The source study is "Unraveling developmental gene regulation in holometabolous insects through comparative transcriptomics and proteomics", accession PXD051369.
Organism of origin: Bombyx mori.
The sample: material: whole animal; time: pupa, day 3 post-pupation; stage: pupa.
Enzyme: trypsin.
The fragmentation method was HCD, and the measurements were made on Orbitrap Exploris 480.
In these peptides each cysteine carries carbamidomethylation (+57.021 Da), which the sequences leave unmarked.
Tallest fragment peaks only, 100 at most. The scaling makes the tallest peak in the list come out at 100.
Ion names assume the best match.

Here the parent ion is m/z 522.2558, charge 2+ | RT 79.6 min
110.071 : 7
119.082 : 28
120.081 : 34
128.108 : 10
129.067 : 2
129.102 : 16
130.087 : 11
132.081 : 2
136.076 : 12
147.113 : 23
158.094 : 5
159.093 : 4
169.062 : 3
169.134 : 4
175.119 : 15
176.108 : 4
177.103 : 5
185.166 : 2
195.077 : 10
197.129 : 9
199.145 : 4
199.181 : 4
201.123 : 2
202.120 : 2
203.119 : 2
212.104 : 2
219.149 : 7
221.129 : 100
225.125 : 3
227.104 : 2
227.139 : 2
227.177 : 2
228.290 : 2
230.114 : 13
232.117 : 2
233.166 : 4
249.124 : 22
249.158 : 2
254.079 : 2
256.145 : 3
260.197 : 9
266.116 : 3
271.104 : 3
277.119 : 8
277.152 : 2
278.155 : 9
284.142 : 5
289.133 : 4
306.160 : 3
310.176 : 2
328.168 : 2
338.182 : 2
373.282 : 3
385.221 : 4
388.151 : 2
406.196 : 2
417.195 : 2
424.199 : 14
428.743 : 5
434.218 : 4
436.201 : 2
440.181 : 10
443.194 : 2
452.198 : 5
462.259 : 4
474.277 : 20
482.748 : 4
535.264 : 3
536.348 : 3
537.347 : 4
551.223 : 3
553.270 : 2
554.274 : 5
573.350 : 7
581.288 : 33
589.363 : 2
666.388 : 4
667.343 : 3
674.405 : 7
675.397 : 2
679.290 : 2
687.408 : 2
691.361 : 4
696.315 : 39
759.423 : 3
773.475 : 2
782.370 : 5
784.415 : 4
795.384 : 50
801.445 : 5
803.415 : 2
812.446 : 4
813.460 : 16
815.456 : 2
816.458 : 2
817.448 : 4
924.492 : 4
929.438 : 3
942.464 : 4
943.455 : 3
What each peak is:
  120.081 immonium F
  158.094 y1-NH3
  175.119 y1
  221.129 a2
  249.124 b2
  289.133 y2-NH3
  306.160 y2
  417.195 y3-NH3
  434.218 y3
  581.288 y4
  679.290 y5-NH3
  696.315 y5
  795.384 y6
Putative peptide: TFVDFQMR (0.99)
Modified residues: none
Formula: C47H70N12O13S
Monoisotopic mass: 1042.4906 Da
Mass error: +6.2 ppm
Bonds covered: 6 of 7
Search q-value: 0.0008
Protein match: Trehalase (P32358)
Location: 47-54
Taxon: Bombyx mori
Neutral mass: 1042.497 Da